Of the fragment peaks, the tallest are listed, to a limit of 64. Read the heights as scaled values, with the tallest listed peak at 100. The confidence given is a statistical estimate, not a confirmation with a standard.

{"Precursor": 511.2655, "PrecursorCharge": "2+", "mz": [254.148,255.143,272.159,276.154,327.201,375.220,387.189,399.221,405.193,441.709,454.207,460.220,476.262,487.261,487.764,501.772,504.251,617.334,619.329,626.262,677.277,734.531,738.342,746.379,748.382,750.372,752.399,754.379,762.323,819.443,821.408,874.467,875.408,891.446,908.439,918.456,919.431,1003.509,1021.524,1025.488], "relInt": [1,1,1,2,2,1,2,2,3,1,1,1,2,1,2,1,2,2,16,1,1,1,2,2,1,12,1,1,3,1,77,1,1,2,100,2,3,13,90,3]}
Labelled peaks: 276.15: y2 +EK, 405.19: y3 +E, 619.33: y4 +K(+86.04), 750.37: y5 +M, 821.41: y6 +A, 908.44: y7 +S, 272.16: b3 +ISA, 617.33: b5 +MK(+86.04), 746.38: b6 +E, 875.41: b7 +E, 387.19: y3-H2O, 254.15: b3-H2O, 1021.52: precursor, 504.25: internal SAMK(+86.04)
Assignment: ISAMK(+86.04)EEK (confidence 90%)
Bonds covered: 7 of 7
Source protein: Structural maintenance of chromosomes protein 3 (Smc3, Q9CW03)
Protein positions: 281-288
Measured neutral mass: 1020.516 Da
Stretches of unproven order: none

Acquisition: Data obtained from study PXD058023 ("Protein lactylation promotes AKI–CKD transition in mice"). Sample species: Mus musculus. Sample details: material: kidney. Peptides were generated by digestion with trypsin. Source instrument: timsTOF Pro. Charge deconvolution was applied to those fragments whose charge was readable.